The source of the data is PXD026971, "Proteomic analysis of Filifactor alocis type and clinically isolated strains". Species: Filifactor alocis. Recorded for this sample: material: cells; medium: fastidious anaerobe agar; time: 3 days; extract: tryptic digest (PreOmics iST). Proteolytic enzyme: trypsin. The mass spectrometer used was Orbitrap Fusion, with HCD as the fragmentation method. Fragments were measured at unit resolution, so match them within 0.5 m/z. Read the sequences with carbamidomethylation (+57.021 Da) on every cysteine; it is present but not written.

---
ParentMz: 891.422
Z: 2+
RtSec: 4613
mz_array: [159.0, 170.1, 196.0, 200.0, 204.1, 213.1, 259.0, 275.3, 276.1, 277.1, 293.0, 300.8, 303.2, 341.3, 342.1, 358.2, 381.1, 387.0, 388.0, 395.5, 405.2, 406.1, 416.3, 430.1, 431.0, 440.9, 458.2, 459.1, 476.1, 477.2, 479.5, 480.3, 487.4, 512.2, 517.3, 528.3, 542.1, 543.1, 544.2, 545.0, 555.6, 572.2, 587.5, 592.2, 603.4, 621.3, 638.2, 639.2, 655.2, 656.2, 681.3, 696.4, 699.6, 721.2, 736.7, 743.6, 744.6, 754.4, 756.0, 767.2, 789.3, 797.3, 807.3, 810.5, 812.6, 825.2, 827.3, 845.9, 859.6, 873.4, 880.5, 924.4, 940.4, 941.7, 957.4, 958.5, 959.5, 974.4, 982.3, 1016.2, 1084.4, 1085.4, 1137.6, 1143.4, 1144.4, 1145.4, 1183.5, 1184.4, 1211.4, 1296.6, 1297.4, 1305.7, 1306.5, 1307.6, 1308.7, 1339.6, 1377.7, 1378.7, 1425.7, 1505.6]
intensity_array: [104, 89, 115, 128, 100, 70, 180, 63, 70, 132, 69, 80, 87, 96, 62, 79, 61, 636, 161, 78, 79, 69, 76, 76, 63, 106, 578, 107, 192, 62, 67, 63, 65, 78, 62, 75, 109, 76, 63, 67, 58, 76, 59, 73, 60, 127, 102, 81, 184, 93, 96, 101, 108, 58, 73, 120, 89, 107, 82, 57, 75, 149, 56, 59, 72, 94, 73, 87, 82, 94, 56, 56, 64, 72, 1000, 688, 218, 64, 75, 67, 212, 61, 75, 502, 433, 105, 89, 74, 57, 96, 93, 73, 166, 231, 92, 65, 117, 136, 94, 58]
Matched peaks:
204.1 → y2+ +GK
303.2 → y3+ +V
416.3 → y4+ +I
789.3 → y7+ +NMQ
957.4 → y9+ +PA
1143.4 → y10+ +W
1306.5 → y11+ +Y
1377.7 → y12+ +A
1505.6 → y13+ +Q
277.1 → b2+ +EM(ox)
405.2 → b3+ +Q
476.1 → b4+ +A
825.2 → b6+ +YW
940.4 → y9-NH3+
259.0 → b2-H2O+
387.0 → b3-H2O+
458.2 → b4-H2O+
621.3 → b5-H2O+
807.3 → b6-H2O+
797.3 → a6+
159.0 → immonium W
477.2 → b4+ 13C
958.5 → y9+ 13C
1144.4 → y10+ 13C
Possible sequences:
1) EM(ox)QAYWPANMQIVGK (0.99)
Modifications: oxidation on M2
Chemical formula: C79H120N20O23S2
Bonds covered: 9 of 14
Source protein: Methionine--tRNA ligase (metG, D6GRZ5)
Precursor neutral mass: 1780.829 Da